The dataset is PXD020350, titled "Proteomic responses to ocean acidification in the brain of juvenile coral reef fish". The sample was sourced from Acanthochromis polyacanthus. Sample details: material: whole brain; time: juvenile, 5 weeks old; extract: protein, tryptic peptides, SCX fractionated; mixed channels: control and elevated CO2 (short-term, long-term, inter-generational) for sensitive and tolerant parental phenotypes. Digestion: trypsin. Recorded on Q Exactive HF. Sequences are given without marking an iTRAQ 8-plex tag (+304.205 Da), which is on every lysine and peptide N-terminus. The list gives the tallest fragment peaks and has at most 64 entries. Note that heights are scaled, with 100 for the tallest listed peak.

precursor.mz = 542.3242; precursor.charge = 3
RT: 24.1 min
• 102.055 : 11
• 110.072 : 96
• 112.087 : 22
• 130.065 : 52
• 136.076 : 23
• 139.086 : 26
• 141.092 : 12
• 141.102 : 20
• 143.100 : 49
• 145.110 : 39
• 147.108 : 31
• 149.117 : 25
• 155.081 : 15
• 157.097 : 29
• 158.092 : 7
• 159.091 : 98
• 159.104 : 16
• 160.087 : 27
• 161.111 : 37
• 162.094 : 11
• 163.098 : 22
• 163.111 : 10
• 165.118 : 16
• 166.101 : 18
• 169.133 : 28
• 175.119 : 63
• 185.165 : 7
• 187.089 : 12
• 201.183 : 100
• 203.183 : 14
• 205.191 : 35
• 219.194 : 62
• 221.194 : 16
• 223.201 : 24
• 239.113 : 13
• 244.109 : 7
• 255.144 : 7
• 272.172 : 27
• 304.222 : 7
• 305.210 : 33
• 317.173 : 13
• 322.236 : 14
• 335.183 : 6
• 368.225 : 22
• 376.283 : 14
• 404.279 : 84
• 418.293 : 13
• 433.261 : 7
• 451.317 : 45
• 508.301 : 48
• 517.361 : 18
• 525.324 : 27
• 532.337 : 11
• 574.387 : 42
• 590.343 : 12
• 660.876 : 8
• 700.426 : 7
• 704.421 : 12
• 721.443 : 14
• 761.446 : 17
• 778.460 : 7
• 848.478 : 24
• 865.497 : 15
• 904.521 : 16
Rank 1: VLGWSGPVPRPR
Estimated confidence: near certain
Close rivals: none found
Precursor mass error: -0.5 ppm; Explained intensity: 36%; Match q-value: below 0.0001; Precursor neutral mass: 1623.951 Da
Peak labels:
159.091  Imm-W
404.279  b1
175.119  y1
508.301  y4-NH3
574.387  b3
305.210  intact tag
272.172  y2
525.324  y4
848.478  y8-NH3
112.087  Imm-R-NH3
517.361  b2
761.446  y7-NH3
904.521  b6
865.497  y8
721.443  y6
376.283  a1
704.421  y6-NH3
158.092  y1-NH3
778.460  y7
255.144  y2-NH3
433.261  y8++